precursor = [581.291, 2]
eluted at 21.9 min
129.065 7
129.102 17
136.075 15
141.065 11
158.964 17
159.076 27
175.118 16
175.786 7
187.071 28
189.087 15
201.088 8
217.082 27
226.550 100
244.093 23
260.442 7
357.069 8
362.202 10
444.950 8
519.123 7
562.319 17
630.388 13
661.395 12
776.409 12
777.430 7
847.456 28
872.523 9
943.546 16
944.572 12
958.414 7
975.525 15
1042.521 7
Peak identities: 187.071 [b(2)], 847.456 [y(8)], 159.076 [a(2)], 244.093 [b(3)], 562.319 [y(5)], 129.102 [y(1)-18], 975.525 [y(10)], 661.395 [y(6)], 776.409 [y(7)], 362.202 [y(3)]
Proposed sequence: GEGAADVSLSQK
P(correct): 99%
PTMs: none; Molecular formula: C47H80N14O20; Calculated mass: 1160.5673 Da; Intensity explained: 37%; Bond coverage: 7 of 11; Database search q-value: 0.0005; Order not shown by the fragments: G1-E2, S8-L9, S10-K12

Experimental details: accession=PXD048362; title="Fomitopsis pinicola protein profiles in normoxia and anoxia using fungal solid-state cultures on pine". The sample was sourced from Fomitopsis pinicola. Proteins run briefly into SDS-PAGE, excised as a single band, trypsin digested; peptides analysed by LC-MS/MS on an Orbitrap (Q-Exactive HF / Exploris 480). Protein digestion was performed with trypsin. The data come from Orbitrap Exploris 480.